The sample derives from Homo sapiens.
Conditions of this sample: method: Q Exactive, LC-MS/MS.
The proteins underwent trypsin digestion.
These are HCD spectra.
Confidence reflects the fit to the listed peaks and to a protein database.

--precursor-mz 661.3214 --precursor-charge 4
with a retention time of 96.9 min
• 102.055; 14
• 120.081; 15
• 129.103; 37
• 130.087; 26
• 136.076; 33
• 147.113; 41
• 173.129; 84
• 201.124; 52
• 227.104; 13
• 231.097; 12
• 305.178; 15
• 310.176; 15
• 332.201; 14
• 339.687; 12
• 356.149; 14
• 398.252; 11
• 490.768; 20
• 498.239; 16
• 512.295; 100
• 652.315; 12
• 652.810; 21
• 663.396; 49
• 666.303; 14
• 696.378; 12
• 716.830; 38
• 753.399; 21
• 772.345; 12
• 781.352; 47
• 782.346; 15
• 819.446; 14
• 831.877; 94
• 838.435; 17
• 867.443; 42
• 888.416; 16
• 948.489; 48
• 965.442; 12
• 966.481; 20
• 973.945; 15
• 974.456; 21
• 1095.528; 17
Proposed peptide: ARVANPSGNLTETYVQDRGDGMYK (99%)
Molecular formula: C111H176N34O39S | Monoisotopic mass: 2641.2555 Da | Bond coverage: 13 of 23 | From protein: Filamin-A (FLNA, P21333) | Position in protein: 1295-1318 | Taxon: Homo sapiens | Observed mass: 2641.256 Da | Residues the ladder does not order: A1-A4, Y14-D20, G21-M22
Matched peaks:
• 102.055; 14 <imm(E)>
• 120.081; 15 <?>
• 129.103; 37 <y1-H2O>
• 130.087; 26 <y1-NH3>
• 136.076; 33 <imm(Y)>
• 147.113; 41 <y1>
• 173.129; 84 <?>
• 201.124; 52 <?>
• 227.104; 13 <?>
• 231.097; 12 <internal TE>
• 305.178; 15 <b6++>
• 310.176; 15 <y2>
• 332.201; 14 <?>
• 339.687; 12 <b7-H2O++>
• 356.149; 14 <?>
• 398.252; 11 <b4>
• 490.768; 20 <b10++>
• 498.239; 16 <y4>
• 512.295; 100 <b5>
• 652.315; 12 <?>
• 652.810; 21 <?>
• 663.396; 49 <?>
• 666.303; 14 <y11++>
• 696.378; 12 <b7>
• 716.830; 38 <y12++>
• 753.399; 21 <b8>
• 772.345; 12 <y13-H2O++>
• 781.352; 47 <y13++>
• 782.346; 15 <?>
• 819.446; 14 <?>
• 831.877; 94 <y14++>
• 838.435; 17 <?>
• 867.443; 42 <b9>
• 888.416; 16 <y15++>
• 948.489; 48 <?>
• 965.442; 12 <y17-NH3++>
• 966.481; 20 <?>
• 973.945; 15 <y17++>
• 974.456; 21 <?>
• 1095.528; 17 <?>